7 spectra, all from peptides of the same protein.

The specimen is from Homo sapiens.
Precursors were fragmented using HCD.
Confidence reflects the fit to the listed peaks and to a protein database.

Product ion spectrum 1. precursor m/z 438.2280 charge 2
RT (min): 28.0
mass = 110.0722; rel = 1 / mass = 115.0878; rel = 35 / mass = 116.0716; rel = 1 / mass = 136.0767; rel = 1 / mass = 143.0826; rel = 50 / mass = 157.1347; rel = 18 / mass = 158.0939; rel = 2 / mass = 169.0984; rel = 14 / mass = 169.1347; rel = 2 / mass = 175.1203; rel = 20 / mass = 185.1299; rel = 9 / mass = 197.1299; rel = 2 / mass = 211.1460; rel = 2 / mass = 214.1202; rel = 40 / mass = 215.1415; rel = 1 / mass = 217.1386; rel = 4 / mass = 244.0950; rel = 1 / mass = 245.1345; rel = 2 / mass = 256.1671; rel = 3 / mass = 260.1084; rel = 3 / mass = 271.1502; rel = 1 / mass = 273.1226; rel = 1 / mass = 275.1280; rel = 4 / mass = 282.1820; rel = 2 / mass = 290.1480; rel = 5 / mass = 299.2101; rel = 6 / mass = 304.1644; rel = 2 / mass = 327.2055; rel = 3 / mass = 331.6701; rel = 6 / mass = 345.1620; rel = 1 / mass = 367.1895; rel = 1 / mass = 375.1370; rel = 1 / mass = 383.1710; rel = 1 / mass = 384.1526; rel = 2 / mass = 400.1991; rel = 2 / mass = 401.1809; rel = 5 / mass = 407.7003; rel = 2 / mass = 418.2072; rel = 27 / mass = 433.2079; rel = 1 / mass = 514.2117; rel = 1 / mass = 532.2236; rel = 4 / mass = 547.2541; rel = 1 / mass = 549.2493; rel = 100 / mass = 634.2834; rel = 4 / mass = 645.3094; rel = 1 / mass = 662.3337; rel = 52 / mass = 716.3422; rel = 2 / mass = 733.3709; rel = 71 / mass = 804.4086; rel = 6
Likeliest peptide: AAALMQDR, near certain
Annotation:
- y4, 549.2493
- y6, 733.3709
- y5, 662.3337
- b2, 143.0826
- b3, 214.1202
- a2, 115.0878
- y3, 418.2072
- y1, 175.1203
- int(AL-28), 157.1347
- int(AL), 185.1299
- a4, 299.2101
- y7, 804.4086
- y5^2, 331.6701
- y2, 290.1480
- y3-17, 401.1809
- y4-17, 532.2236
- y4^2, 275.1280
- int(LM-28), 217.1386
- int(AAL), 256.1671
- int(MQ), 260.1084
- b4, 327.2055
- y6-17, 716.3422
- int(LM), 245.1345
- y1-17, 158.0939
- y3-18, 400.1991
- y5-17, 645.3094
- int(QD), 244.0950
- y2-17, 273.1226
- y6^2, 367.1895
- int(MQD), 375.1370

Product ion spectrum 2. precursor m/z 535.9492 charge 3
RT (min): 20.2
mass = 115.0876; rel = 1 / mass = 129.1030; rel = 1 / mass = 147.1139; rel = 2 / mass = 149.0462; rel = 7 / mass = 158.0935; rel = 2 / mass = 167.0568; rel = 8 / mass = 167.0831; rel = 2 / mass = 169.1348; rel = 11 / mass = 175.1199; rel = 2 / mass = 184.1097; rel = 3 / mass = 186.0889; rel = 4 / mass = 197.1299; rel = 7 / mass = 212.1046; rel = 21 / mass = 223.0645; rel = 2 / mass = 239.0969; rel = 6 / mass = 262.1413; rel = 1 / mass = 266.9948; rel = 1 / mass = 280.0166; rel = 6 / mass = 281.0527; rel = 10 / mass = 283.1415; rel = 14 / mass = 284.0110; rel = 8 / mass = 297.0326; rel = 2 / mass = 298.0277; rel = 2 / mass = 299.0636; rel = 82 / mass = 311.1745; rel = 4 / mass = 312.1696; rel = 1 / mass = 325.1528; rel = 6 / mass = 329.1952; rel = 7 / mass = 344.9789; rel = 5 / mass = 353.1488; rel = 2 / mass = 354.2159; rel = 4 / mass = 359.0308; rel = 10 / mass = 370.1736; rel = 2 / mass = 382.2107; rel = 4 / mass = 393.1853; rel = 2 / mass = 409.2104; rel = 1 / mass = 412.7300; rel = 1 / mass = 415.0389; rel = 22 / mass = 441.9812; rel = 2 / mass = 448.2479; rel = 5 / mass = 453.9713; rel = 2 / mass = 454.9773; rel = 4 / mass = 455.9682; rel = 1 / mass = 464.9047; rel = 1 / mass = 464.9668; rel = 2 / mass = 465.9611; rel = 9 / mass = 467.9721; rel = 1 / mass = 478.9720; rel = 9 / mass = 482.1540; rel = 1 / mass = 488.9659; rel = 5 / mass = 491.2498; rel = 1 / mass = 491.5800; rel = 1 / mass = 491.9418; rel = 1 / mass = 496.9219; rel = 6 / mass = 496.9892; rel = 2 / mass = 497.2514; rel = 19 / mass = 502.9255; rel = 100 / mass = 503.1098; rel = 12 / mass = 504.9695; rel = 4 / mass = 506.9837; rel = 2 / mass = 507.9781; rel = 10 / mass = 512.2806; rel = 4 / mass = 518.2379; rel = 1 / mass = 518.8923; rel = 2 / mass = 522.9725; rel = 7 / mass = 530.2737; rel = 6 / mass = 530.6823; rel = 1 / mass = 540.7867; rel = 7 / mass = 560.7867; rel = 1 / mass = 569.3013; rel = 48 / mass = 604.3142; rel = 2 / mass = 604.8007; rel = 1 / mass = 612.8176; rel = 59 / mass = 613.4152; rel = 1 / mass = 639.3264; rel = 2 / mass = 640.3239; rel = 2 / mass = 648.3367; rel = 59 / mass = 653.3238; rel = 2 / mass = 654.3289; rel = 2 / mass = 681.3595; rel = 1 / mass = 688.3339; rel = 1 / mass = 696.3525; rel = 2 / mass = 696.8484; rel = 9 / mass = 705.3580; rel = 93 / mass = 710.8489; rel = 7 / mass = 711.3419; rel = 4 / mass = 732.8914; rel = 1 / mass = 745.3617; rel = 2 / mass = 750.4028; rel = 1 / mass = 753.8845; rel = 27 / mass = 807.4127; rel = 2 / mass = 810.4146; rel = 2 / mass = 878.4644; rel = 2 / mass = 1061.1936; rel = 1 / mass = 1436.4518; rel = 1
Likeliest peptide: VPNASGGQAGGPQRPGR, near certain
Annotation:
- y16^3, 502.9255
- y15^2, 705.3580
- y14^2, 648.3367
- y13^2, 612.8176
- y12^2, 569.3013
- y16^2, 753.8845
- int(PN), 212.1046
- int(PNA), 283.1415
- a2, 169.1348
- y15-17^2, 696.8484
- b2, 197.1299
- y3, 329.1952
- y11^2, 540.7867
- precursor-17^3, 530.2737
- y9^2, 448.2479
- int(NA), 186.0889
- b8, 711.3419
- b3, 311.1745
- y10^2, 512.2806
- a4, 354.2159
- b4, 382.2107
- int(PN-28), 184.1097
- y1-17, 158.0935
- y15-18^2, 696.3525
- y9-17, 878.4644
- int(PNAS), 370.1736
- b14^2, 639.3264
- y1, 175.1199
- y3-17, 312.1696
- y7-17, 750.4028
- y8^2, 412.7300
- y12-17^2, 560.7867

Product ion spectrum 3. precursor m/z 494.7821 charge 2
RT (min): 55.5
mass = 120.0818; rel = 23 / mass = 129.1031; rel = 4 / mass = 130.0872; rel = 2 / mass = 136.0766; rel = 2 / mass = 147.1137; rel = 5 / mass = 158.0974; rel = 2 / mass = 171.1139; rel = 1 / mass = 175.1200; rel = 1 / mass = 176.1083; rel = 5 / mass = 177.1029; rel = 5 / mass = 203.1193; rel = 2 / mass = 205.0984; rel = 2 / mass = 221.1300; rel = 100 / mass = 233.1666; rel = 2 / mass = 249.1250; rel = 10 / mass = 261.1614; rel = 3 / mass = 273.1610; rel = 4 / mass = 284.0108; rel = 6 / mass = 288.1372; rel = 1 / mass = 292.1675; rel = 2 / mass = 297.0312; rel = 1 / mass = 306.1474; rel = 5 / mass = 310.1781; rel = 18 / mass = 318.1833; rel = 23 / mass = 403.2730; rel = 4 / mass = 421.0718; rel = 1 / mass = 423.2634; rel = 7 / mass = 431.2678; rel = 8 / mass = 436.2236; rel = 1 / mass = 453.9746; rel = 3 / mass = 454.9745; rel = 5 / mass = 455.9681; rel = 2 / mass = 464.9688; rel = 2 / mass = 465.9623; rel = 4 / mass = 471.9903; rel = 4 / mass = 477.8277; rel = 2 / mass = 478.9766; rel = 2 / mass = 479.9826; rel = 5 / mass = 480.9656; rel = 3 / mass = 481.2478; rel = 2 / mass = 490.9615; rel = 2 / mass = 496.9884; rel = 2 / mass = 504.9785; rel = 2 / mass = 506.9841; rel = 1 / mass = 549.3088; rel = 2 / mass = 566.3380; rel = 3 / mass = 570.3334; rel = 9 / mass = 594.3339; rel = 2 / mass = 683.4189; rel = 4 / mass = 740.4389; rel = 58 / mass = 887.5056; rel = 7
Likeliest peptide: TFGLFLYK, near certain
Annotation:
- a2, 221.1300
- y6, 740.4389
- int(FGL), 318.1833
- imm F, 120.0818
- y2, 310.1781
- b2, 249.1250
- y4, 570.3334
- int(GLFL), 431.2678
- y7, 887.5056
- y3, 423.2634
- int(FG-28), 177.1029
- y1, 147.1137
- b3, 306.1474
- y1-18, 129.1031
- y5, 683.4189
- int(LF), 261.1614
- y2-18, 292.1675
- y1-17, 130.0872
- imm Y, 136.0766
- int(FG), 205.0984
- int(LF-28), 233.1666
- b3-18, 288.1372
- int(GL), 171.1139

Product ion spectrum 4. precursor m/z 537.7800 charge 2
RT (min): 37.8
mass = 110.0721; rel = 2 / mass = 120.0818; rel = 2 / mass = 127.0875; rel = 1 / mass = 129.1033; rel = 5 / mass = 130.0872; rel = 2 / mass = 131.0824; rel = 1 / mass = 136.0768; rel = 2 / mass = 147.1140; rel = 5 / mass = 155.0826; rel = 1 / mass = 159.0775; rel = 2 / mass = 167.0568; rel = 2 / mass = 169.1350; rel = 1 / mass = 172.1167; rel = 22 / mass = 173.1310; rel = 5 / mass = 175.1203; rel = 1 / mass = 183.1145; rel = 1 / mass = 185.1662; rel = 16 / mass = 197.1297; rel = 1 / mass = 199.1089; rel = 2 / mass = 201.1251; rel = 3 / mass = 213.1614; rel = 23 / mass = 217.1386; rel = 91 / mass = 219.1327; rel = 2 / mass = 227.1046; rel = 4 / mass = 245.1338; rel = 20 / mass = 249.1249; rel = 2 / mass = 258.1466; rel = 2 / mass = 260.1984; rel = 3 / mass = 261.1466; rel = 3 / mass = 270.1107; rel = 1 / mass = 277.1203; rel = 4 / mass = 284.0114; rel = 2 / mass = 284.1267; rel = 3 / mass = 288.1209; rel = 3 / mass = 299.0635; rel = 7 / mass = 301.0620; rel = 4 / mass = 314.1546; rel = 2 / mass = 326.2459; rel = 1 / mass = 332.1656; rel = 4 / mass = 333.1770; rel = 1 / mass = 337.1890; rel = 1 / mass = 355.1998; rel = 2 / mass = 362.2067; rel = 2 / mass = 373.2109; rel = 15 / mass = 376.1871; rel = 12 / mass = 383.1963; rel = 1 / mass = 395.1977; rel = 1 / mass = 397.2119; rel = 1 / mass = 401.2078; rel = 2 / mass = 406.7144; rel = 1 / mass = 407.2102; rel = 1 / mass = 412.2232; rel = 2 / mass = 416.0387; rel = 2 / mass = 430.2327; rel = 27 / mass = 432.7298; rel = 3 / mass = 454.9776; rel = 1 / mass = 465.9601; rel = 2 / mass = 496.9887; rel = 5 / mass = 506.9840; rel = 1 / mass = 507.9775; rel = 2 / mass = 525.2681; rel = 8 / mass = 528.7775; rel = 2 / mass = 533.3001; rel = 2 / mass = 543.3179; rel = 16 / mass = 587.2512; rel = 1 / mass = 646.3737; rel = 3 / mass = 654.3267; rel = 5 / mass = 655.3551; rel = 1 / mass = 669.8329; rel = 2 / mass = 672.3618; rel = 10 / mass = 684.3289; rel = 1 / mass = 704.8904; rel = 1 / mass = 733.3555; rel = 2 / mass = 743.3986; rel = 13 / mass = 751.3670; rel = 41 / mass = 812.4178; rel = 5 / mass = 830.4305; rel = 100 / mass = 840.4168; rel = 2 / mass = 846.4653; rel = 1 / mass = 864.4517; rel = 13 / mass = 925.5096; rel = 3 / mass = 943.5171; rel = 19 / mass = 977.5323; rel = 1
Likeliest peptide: MLSAELGPEK, near certain
Annotation:
- y8, 830.4305
- a2, 217.1386
- y4, 430.2327
- b2, 245.1338
- y9, 943.5171
- y5, 543.3179
- y3, 373.2109
- y7, 743.3986
- y6, 672.3618
- y1, 147.1140
- y1-18, 129.1033
- int(LS-28), 173.1310
- y8-18, 812.4178
- b3, 332.1656
- int(PE), 227.1046
- int(SAE), 288.1209
- int(GPE), 284.1267
- int(LS), 201.1251
- y9-18, 925.5096
- y3-18, 355.1998
- precursor-18^2, 528.7775
- y1-17, 130.0872
- int(SA), 159.0775
- y4-18, 412.2232
- b3-18, 314.1546
- int(LSAE), 401.2078
- int(PE-28), 199.1089
- y2-18, 258.1466
- int(ELGP), 397.2119
- int(GP), 155.0826
- int(GP-28), 127.0875
- int(SA-28), 131.0824
- int(LS-18), 183.1145
- y8-17^2, 407.2102
- int(SAE-18), 270.1107
- y8-18^2, 406.7144

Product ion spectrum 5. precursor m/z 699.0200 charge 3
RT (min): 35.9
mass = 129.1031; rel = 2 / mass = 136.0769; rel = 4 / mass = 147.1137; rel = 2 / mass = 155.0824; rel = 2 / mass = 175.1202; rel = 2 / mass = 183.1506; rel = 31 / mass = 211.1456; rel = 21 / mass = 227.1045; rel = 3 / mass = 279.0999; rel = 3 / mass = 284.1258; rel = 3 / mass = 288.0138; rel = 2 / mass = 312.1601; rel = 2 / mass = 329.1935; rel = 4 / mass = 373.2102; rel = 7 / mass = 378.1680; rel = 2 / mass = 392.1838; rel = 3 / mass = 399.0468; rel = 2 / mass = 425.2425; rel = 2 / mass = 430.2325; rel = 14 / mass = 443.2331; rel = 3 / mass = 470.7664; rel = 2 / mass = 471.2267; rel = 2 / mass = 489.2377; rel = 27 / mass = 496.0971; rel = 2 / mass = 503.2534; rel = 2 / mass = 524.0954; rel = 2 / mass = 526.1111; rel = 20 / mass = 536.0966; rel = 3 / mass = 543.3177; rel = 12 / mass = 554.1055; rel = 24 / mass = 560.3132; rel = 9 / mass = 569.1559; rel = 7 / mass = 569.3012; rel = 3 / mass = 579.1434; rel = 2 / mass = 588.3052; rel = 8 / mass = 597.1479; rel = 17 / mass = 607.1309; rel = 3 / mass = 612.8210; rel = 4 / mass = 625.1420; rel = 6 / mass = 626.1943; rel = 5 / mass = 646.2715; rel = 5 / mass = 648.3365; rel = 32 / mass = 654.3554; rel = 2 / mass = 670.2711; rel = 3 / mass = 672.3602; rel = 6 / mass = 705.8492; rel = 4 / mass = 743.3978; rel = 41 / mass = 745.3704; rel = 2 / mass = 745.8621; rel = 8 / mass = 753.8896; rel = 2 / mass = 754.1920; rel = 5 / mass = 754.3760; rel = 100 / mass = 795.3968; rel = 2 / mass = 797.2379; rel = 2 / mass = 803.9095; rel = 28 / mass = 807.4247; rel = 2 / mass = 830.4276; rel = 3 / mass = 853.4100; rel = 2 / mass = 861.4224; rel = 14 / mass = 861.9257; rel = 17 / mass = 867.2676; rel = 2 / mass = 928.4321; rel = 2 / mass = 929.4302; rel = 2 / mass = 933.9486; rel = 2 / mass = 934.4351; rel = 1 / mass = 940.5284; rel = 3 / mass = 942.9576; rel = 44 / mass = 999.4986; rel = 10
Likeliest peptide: PLYDVPN(deam)ASGGQAGGPQRPGR, near certain
Annotation:
- y16^2, 754.3760
- y19^2, 942.9576
- y14^2, 648.3365
- a2, 183.1506
- y17^2, 803.9095
- b4, 489.2377
- b2, 211.1456
- y18^2 iso1, 861.9257
- y18^2, 861.4224
- y20^2, 999.4986
- a5, 560.3132
- b5, 588.3052
- y16-17^2, 745.8621
- y15^2, 705.8492
- imm Y, 136.0769
- y13^2, 612.8210
- y3, 329.1935
- int(LYD), 392.1838
- int(YD), 279.0999
- int(PN(deam)A), 284.1258
- y12^2, 569.3012
- y8-17, 807.4247
- y17-17^2, 795.3968
- y16-18^2, 745.3704
- y19-18^2, 933.9486
- int(DVP), 312.1601
- b8-18, 853.4100
- y1, 175.1202
- b4-18, 471.2267
- int(GP), 155.0824
- int(YDV), 378.1680
- y19-17^2, 934.4351

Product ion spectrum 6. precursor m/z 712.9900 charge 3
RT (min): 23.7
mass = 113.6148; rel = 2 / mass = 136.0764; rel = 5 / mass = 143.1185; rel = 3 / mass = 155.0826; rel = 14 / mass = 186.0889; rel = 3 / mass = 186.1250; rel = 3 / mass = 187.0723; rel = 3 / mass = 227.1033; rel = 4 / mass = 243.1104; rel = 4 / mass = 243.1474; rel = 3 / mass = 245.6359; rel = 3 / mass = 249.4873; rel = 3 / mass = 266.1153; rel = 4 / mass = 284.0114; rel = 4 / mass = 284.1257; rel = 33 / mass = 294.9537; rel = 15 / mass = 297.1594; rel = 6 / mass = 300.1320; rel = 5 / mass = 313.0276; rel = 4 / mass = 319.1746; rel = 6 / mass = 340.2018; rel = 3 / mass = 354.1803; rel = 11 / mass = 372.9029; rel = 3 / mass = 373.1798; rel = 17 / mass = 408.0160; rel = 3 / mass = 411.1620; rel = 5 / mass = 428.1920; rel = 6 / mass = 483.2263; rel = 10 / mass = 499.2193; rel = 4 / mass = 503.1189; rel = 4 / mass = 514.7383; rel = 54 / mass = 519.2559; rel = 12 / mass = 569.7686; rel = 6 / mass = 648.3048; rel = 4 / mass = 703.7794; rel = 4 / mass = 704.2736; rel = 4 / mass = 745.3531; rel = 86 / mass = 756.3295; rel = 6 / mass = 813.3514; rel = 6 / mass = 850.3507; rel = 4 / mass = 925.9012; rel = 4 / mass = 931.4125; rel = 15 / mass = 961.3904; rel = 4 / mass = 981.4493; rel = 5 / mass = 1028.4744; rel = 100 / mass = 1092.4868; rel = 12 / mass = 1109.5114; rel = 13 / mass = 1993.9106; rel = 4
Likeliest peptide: GGQGQAQEGPAQPGEPEAEGSR, very likely
Annotation:
- y10, 1028.4744
- y7, 745.3531
- y10^2, 514.7383
- int(EGP), 284.1257
- y7^2, 373.1798
- y9, 931.4125
- int(GP), 155.0826
- b12, 1109.5114
- b12-17, 1092.4868
- y5, 519.2559
- int(GPAQ), 354.1803
- b9, 813.3514
- y11-18^2, 569.7686
- b8, 756.3295
- int(PAQ), 297.1594
- y3, 319.1746
- b5, 428.1920
- b5-17, 411.1620
- b4, 300.1320
- b11, 981.4493
- b3, 243.1104
- int(EGP-18), 266.1153
- y6, 648.3048
- int(EP), 227.1033
- int(GQ), 186.0889
- int(EG), 187.0723

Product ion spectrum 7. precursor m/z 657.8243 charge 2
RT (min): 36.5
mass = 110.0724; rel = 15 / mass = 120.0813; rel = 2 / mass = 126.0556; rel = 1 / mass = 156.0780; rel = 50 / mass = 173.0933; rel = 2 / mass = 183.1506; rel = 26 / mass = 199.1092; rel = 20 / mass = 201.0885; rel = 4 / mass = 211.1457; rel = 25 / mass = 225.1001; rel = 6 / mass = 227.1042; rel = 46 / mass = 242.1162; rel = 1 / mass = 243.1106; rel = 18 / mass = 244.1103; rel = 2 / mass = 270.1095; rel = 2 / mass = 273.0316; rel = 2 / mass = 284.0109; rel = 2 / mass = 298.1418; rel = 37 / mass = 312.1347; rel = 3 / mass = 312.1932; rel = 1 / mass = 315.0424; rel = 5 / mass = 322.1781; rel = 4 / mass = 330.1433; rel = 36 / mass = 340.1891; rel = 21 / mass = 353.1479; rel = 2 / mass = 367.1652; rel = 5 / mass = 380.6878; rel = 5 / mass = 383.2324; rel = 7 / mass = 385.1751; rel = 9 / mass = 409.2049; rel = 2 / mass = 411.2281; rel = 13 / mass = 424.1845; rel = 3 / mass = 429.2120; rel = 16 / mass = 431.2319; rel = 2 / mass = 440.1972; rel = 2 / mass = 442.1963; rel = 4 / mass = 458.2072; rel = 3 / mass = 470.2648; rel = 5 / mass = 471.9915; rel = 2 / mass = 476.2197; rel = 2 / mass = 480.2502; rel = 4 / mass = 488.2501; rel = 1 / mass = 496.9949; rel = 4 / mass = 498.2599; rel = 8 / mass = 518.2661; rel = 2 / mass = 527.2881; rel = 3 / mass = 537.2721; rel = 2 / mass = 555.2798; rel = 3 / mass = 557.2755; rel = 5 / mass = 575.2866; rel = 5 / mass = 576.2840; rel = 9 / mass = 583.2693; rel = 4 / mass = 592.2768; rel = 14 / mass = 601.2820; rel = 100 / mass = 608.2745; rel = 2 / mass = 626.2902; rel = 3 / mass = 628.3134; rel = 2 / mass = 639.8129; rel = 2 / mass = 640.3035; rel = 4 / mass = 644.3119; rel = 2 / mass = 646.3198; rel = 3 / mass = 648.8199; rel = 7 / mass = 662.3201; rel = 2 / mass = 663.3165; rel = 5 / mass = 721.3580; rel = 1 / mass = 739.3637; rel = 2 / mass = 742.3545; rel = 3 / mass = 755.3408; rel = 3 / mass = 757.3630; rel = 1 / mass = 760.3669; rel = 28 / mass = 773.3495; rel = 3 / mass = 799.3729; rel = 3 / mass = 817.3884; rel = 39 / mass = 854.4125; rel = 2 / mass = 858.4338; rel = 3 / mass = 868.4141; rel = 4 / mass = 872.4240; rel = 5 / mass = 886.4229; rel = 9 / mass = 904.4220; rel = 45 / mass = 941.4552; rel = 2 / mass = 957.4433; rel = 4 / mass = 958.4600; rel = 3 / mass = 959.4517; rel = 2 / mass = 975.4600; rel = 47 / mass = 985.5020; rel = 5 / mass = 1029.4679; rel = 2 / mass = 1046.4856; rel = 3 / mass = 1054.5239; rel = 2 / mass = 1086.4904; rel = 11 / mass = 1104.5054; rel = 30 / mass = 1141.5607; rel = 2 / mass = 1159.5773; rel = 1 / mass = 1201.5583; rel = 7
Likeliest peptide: LPEASGPSFVSSH, near certain
Annotation:
- y12^2, 601.2820
- y1, 156.0780
- y10, 975.4600
- int(PE), 227.1042
- y9, 904.4220
- y8, 817.3884
- int(PEA), 298.1418
- y3, 330.1433
- y11, 1104.5054
- y7, 760.3669
- a2, 183.1506
- b2, 211.1457
- b3, 340.1891
- int(PE-28), 199.1092
- y2, 243.1106
- y4, 429.2120
- imm H, 110.0724
- y12-18^2, 592.2768
- b4, 411.2281
- y11-18, 1086.4904
- y5, 576.2840
- int(PEAS), 385.1751
- b5, 498.2599
- y12, 1201.5583
- a4, 383.2324
- precursor-18^2, 648.8199
- y2-18, 225.1001
- y6, 663.3165
- y7^2, 380.6878
- b10, 985.5020
- a5, 470.2648
- b5-18, 480.2502
- b3-18, 322.1781
- int(PEASG), 442.1963
- y10-18, 957.4433
- int(EA), 201.0885
- b6, 555.2798
- y3-18, 312.1347
- a6, 527.2881
- y8-18, 799.3729
- y7-18, 742.3545
- imm F, 120.0813
- b6-18, 537.2721
- b12-18, 1141.5607
- b8, 739.3637
- int(EA-28), 173.0933
- int(PSFVS), 518.2661
- int(PSFV), 431.2319
- b11-18, 1054.5239
- a3, 312.1932
- int(SGP), 242.1162
- b12, 1159.5773
- b8-18, 721.3580

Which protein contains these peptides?
Ras and Rab interactor 1 (RIN1, Q13671).

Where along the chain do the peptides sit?
PLYDVPNASGGQAGGPQRPGR (34-54), VPNASGGQAGGPQRPGR (38-54), LPEASGPSFVSSH (108-120), AAALMQDR (368-375), MLSAELGPEK (412-421), TFGLFLYK (670-677), GGQGQAQEGPAQPGEPEAEGSR (758-779).

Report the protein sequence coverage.
They account for 82 of the protein's 783 residues (10%).